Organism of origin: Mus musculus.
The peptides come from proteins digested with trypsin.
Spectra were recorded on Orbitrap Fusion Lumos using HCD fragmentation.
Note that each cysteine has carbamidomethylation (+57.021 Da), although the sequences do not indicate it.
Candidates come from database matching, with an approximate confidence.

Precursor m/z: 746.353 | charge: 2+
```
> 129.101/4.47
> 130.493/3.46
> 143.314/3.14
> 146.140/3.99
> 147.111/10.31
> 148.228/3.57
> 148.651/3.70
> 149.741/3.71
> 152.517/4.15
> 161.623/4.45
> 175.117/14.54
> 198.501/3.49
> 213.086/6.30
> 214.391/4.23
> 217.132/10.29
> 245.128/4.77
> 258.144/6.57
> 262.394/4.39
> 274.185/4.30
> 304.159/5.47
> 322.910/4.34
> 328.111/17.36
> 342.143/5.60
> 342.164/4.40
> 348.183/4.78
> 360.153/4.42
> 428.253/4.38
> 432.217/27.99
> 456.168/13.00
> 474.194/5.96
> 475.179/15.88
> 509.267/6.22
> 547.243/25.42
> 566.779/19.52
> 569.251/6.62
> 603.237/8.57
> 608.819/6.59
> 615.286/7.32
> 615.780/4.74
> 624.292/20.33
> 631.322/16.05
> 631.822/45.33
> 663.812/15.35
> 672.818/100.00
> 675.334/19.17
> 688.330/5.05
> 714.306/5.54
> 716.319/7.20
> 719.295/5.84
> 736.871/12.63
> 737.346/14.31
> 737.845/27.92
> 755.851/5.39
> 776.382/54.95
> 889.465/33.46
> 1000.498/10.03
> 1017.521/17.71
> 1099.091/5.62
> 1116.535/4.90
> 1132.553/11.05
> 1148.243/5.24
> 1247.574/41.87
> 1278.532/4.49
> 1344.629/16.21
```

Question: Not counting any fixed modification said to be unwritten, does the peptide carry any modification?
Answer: Reportable modification: yes; deamidation on N3.

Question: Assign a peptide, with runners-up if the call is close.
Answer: FPN[Deamidated]DQLTKDQER - 99%

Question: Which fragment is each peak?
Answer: 175.117: y1 | 213.086: int PN[Deamidated] | 217.132: a2 | 245.128: b2 | 304.159: y2 | 328.111: int PN[Deamidated]D | 342.143: b3-H2O | 360.153: b3 | 432.217: y3 | 456.168: int PN[Deamidated]DQ | 475.179: b4 | 509.267: y8 2+ | 547.243: y4 | 566.779: y9 2+ | 569.251: int PN[Deamidated]DQL | 603.237: b5 | 615.286: y10-H2O 2+ | 615.780: y10-NH3 2+ | 624.292: y10 2+ | 663.812: y11-H2O 2+ | 672.818: y11 2+ | 675.334: y5 | 716.319: b6 | 737.346: prec-H2O 2+ | 737.845: prec-NH3 2+ | 776.382: y6 | 889.465: y7 | 1000.498: y8-NH3 | 1017.521: y8 | 1132.553: y9 | 1247.574: y10 | 1344.629: y11

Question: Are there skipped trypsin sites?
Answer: 1 missed: after K8.

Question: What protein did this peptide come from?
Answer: Myeloperoxidase (Mpo, P11247), residues 211 to 222.

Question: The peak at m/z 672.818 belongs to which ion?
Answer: What appears at m/z 672.818 is y11 2+, namely the last 11 residues (PNDQLTKDQER), charge 2+.